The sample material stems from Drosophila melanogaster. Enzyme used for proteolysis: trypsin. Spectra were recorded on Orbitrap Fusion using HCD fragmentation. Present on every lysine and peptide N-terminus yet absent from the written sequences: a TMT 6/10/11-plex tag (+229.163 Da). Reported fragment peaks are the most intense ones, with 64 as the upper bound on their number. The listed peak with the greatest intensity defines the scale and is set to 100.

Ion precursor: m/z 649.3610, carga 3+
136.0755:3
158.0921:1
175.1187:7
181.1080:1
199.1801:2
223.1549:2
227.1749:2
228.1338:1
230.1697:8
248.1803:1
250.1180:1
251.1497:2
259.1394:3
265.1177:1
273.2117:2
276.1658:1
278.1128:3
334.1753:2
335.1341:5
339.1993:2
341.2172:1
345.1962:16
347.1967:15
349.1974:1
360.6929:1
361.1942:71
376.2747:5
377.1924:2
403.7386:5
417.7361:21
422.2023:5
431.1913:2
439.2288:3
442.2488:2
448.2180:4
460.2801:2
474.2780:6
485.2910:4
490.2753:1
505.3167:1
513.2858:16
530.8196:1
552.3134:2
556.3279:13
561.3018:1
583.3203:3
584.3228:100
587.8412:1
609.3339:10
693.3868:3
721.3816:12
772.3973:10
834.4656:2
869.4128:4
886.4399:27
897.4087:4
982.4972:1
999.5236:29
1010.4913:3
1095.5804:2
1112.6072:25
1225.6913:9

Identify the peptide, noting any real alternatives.
  DPAAHLLINYGIYTR (confidence 0.99)

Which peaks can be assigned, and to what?
b4 584.3228 | b5^2 361.1942 | y8 999.5236 | y7 886.4399 | y9 1112.6072 | b6^2 417.7361 | b1 345.1962 | b3 513.2858 | a4 556.3279 | b5 721.3816 | y6 772.3973 | y5 609.3339 | y10 1225.6913 | intact tag 230.1697 | y1 175.1187 | b7^2 474.2780 | y3-NH3 422.2023 | int(NYG) 335.1341 | int(INYG) 448.2180 | y7-NH3 869.4128 | a3 485.2910 | a5 693.3868 | immonium Y 136.0755 | int(NY) 278.1128 | y2-NH3 259.1394 | y3 439.2288 | int(LL-CO) 199.1801 | int(PAAH) 377.1924 | int(HL) 251.1497 | b6 834.4656 | int(LL) 227.1749 | b2 442.2488 | int(HL-CO) 223.1549 | int(YGI) 334.1753 | y9-NH3 1095.5804 | y4 552.3134 | y1-NH3 158.0921 | int(YT) 265.1177 | y8-NH3 982.4972 | b9^2 587.8412 | y2 276.1658 | int(IN) 228.1338 | b8^2 530.8196 | int(LIN) 341.2172 | int(PAAHL) 490.2753 | int(NY-CO) 250.1180

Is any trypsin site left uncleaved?
Zero.

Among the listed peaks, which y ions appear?
y1, y2, y3, y4, y5, y6, y7, y8, y9 and y10.

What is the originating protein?
MIP26177p1 (CG11891-RD, M9Z4Q3), residues 82 to 96 (shared; other genes: 1).